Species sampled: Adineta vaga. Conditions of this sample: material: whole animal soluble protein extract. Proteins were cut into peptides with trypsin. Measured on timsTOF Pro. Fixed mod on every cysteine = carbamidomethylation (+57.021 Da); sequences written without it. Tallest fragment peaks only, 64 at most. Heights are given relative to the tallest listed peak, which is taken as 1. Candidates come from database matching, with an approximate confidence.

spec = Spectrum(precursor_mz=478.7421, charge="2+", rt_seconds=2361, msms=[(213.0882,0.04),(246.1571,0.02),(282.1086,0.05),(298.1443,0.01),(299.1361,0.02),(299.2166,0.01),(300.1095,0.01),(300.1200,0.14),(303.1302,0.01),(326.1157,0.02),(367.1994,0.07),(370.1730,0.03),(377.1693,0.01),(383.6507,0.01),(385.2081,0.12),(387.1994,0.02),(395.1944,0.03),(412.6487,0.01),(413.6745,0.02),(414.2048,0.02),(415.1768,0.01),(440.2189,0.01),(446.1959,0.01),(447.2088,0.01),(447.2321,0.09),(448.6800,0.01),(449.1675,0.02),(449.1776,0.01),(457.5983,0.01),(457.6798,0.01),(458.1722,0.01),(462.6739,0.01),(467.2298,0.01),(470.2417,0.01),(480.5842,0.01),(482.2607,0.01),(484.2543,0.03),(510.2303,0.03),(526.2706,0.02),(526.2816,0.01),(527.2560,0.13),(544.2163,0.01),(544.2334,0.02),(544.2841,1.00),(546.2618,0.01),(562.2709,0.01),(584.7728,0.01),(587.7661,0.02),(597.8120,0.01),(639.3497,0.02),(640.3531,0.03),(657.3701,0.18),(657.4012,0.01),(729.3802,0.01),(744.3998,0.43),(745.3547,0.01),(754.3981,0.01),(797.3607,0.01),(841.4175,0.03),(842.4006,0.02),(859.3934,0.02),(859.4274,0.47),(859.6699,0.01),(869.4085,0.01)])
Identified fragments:
213.0882 → b2
246.1571 → y2
282.1086 → b3-H2O
299.1361 → int. PSN
300.1200 → b3
370.1730 → int. PSNA
385.2081 → int. SLPS
395.1944 → b4-H2O
447.2321 → y4
526.2706 → y5-H2O
527.2560 → y5-NH3
544.2841 → y5
657.3701 → y6
744.3998 → y7
841.4175 → y8-H2O
842.4006 → y8-NH3
859.4274 → y8
Possible peptides:
1. PDSLPSNAR, probability 99%
Mods: none
Intensity explained: 80%
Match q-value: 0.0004
Peptide ends: one end was not made by the enzyme